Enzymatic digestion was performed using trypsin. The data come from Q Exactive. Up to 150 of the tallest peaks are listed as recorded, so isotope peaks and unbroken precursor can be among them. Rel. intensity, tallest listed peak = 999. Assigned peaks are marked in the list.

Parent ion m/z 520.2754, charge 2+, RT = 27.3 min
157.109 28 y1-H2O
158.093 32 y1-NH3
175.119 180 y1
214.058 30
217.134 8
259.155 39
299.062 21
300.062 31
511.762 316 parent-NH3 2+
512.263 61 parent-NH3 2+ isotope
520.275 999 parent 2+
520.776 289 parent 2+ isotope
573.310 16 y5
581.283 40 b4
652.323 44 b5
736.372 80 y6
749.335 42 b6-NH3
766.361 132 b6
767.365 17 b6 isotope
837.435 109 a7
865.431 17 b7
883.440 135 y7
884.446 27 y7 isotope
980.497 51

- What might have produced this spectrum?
  RFYNANVR
Confidence: 0.99

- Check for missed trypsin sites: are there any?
  The count is 1, after R1.

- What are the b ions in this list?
  b4, b5, b6 and b7.

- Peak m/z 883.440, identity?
  Ion: y7. m/z: 883.440. Corresponds to the last 7 residues (FYNANVR), charge 1+.

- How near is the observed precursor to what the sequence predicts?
  The calculated value is m/z 520.2752, and the resulting error is +0.3 ppm.